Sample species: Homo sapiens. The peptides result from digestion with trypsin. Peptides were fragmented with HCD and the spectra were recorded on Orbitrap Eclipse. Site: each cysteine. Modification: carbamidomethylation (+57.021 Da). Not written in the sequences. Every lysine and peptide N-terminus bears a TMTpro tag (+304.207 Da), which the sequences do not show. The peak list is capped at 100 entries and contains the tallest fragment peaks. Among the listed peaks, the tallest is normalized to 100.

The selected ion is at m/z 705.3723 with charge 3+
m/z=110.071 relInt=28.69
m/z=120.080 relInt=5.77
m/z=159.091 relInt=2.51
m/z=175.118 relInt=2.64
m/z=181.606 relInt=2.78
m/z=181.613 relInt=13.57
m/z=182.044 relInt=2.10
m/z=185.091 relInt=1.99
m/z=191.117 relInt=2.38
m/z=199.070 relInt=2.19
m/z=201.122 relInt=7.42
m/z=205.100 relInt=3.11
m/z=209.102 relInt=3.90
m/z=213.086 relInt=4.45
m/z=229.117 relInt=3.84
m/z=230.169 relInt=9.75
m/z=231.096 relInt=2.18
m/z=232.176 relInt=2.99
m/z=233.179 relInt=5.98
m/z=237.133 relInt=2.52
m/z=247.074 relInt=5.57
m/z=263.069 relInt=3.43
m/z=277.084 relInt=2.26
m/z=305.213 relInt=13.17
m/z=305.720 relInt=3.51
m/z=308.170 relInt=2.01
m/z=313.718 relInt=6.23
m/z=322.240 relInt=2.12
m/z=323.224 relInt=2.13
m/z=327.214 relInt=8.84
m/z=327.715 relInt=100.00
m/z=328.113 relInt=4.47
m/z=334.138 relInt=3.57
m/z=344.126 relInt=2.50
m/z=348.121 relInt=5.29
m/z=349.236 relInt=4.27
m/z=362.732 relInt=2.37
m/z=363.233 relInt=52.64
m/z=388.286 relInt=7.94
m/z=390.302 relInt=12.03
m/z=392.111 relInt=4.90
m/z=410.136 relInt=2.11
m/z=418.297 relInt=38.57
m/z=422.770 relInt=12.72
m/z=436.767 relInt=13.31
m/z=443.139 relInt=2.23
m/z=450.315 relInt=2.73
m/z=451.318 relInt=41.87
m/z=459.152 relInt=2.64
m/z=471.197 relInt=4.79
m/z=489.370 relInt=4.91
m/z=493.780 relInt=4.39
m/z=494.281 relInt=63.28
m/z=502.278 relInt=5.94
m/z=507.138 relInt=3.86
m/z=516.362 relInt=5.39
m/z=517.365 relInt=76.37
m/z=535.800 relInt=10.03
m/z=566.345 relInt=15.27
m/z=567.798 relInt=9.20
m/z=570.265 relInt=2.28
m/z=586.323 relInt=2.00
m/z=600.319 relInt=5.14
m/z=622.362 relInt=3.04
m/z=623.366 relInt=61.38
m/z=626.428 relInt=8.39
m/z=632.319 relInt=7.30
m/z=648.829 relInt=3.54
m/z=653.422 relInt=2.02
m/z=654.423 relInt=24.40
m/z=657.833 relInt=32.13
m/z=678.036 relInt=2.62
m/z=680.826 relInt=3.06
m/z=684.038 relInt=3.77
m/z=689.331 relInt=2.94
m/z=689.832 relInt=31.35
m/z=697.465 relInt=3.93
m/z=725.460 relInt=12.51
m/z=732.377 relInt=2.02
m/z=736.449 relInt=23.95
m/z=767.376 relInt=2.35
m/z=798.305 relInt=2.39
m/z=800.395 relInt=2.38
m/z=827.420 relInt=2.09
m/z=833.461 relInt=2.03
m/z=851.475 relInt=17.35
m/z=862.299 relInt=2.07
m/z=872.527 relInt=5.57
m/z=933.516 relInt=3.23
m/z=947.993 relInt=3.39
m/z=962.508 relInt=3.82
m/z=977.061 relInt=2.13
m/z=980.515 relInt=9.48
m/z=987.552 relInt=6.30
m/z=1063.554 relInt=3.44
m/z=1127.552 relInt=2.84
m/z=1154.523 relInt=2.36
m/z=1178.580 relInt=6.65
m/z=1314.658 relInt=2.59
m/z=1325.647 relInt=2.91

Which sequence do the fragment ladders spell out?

With a charge of 3+, the precursor at m/z 705.3723 amounts to 2113.095 Da as a neutral molecule.

Reading the y ions from the C-terminus, with water plus a proton (19.018) as the start:
y1 451.318: +432.300 = K(+304.21)
y2 566.345: +115.027 = D
y3 623.366: +57.021 = G
y4 736.449: +113.083 = L/I
y5 851.475: +115.026 = D
y6 980.515: +129.040 = E
y7 1127.552: +147.037 = M(+15.99)
Subtract the last y ion from the whole peptide (MH+): 986.55 = residues not identified by this step

b ions in order from the N-terminus, measured from a proton (1.007):
b1 418.297: +417.290 = L/I with the terminal +304.21
b2 517.365: +99.068 = V
b3 654.423: +137.058 = H
b4 725.460: +71.037 = A
b5 872.527: +147.067 = F
b6 987.552: +115.025 = D

matched_peptide = IVHAFDM[Oxidation]EDLGDK; calculated_mass = 2113.101 Da. Note that the steps do not separate L from I.

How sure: 99%
Annotated peaks:
Imm-H 110.071
Imm-F 120.080
int(DL-CO) 201.122
int(HA) 209.102
int(DL) 229.117
int(VH) 237.133
int(DM[Oxidation]) 263.069
int(M[Oxidation]E) 277.084
whole tag 305.213
int(VHA) 308.170
b3²⁺ 327.715
int(AFD) 334.138
b4²⁺ 363.233
a1 390.302
int(DM[Oxidation]E) 392.111
int(FDM[Oxidation]) 410.136
b1 418.297
b5²⁺ 436.767
y1 451.318
int(HAFD) 471.197
a2 489.370
b6²⁺ 494.281
int(DM[Oxidation]ED) 507.138
b2 517.365
y2 566.345
b7²⁺ 567.798
y3 623.366
a3 626.428
b8²⁺ 632.319
b3 654.423
b9-H2O²⁺ 680.826
prec-CH4SO³⁺ 684.038
b9²⁺ 689.832
a4 697.465
b4 725.460
y4 736.449
y5-H2O 833.461
y5 851.475
b5 872.527
y6-H2O 962.508
y6 980.515
b6 987.552
y7-CH4SO 1063.554
y7 1127.552
y8-CH4SO 1178.580
b9-CH4SO 1314.658
y9-CH4SO 1325.647